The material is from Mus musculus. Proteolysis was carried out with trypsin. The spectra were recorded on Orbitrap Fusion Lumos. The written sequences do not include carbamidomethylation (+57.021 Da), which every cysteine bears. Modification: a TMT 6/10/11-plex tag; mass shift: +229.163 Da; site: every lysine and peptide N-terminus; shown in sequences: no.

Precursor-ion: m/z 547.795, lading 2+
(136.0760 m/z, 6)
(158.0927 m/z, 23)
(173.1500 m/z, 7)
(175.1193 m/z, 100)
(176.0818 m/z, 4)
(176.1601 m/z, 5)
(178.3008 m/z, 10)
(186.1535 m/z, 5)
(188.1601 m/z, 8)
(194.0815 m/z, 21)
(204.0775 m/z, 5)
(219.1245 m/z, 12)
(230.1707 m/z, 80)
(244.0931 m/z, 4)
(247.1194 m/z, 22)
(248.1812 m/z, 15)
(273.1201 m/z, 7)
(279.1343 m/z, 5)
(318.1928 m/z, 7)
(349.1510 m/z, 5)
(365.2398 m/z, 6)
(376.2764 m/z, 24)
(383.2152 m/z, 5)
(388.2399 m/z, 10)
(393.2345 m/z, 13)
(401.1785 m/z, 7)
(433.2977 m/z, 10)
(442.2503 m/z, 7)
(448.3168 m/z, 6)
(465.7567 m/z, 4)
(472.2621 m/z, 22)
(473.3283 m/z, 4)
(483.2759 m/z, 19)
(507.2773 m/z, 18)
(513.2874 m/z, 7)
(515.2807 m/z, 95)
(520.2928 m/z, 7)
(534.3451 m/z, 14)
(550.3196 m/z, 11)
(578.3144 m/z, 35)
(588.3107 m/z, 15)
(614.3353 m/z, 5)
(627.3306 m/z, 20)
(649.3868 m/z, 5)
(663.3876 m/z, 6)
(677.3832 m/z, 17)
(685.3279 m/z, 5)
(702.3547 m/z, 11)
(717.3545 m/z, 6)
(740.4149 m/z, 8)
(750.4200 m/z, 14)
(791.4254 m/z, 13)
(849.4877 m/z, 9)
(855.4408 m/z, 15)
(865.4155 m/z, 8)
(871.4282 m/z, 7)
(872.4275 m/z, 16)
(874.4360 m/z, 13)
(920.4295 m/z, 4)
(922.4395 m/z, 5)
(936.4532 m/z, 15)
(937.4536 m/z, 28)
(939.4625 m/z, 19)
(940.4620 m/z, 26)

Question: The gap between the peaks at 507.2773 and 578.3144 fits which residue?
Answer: Gap: 71.0371 | Match: alanine (A) | Residue mass: 71.0371

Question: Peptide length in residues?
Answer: Number of residues: 7.

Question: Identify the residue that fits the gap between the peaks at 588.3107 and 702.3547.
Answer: The spacing of 114.0440 matches asparagine (N), whose residue mass is 114.0429.

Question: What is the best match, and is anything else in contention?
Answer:
- YNAVNER [0.99]

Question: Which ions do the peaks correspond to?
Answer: Imm-Y 136.0760 | y1-NH3 158.0927 | y1 175.1193 | cleaved tag 230.1707 | a1 365.2398 | b1 393.2345 | y3-NH3 401.1785 | b2 507.2773 | a3 550.3196 | b3 578.3144 | y5 588.3107 | a4 649.3868 | b4 677.3832 | y6-NH3 685.3279 | y6 702.3547 | b5 791.4254

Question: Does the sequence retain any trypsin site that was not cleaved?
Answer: Count: 0.